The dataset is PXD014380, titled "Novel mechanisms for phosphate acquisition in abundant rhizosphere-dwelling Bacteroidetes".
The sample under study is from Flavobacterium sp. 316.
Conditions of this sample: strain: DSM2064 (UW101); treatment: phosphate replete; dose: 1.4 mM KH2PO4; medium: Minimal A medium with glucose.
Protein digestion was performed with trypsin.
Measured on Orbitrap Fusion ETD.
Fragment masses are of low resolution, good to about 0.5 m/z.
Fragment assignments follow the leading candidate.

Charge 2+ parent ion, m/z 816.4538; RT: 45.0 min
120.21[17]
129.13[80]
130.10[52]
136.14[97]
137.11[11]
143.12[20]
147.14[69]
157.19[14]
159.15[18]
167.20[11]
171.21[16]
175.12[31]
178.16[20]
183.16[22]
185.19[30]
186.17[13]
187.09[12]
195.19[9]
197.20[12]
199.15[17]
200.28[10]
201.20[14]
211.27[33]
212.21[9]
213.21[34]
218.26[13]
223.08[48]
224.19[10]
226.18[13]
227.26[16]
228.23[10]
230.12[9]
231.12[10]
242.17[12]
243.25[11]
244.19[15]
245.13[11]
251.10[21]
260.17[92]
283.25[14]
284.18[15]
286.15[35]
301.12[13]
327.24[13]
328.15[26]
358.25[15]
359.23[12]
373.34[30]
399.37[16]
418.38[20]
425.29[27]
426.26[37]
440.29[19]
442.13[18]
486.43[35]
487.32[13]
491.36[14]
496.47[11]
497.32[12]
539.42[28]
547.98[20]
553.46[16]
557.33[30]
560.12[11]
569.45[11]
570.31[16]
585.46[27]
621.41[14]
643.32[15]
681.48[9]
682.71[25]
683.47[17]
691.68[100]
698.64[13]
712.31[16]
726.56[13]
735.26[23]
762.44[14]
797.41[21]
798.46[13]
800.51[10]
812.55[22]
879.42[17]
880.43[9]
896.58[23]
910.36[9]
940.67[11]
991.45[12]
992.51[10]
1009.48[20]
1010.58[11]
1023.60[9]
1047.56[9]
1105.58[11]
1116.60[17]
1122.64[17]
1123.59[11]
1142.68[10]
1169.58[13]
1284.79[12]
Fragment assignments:
147.14  y(1)
260.17  y(2)
373.34  y(3)
486.43  y(4)
585.46  y(5)
698.64  y(6)
812.55  y(7)
940.67  y(8)
1284.79  y(11)
691.68  y(12)^2
251.10  b(2)
1047.56  b(9)
129.13  y(1)-H2O
242.17  y(2)-H2O
681.48  y(6)-NH3
223.08  a(2)
487.32  y(4) isotope
Candidate peptides:
  YSPDDNKNLVLLLK: 0.99
Modifications: none
Monoisotopic mass: 1630.8930 Da